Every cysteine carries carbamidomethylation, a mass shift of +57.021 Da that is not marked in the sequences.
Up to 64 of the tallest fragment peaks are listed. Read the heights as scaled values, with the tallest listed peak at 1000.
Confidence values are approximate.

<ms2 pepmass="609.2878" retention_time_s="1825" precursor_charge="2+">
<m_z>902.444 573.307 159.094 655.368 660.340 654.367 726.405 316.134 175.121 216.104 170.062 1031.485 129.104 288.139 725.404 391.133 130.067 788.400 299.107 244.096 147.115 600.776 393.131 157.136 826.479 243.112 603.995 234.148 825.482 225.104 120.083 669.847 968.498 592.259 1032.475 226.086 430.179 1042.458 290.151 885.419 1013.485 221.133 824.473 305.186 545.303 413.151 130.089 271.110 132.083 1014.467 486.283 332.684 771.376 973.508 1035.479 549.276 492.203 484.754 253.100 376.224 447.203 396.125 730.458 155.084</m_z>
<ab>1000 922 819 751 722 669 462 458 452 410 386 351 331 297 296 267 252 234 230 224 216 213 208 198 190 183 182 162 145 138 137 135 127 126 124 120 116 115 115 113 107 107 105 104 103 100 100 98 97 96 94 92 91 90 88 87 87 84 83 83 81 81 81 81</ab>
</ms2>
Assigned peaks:
Imm-W	159.094
y1	175.121
int(NQ)	243.112
a2	288.139
y2	290.151
b2	316.134
b3-17	413.151
b3	430.179
y5	573.307
parent-17(2+)	600.776
y6	660.340
y7-17	771.376
y7	788.400
y8-17	885.419
y8	902.444
y9-18	1013.485
y9-17	1014.467
y9	1031.485
Sequence: WENQSPSVDR, very strong
Formula: C51H76N16O19; Monoisotopic mass: 1216.5473 Da; Precursor error: +11.3 ppm; Backbone bonds with an ion: 7 of 9; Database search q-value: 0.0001; Species: Carnobacterium divergens
Probably co-isolated: NEM(ox)VAPAPVDR (2+, m/z 607.80): b2 244.096, b3 391.133, y6 654.367, y7 725.404, y8 824.473

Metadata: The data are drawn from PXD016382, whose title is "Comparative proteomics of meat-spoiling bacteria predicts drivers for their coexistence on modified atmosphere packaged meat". Sample conditions: material: bacterial cells; medium: meat simulation medium; time: exponential growth phase. The protein sample was treated with trypsin for digestion. MS2 spectra: HCD, acquired on Q Exactive HF-X.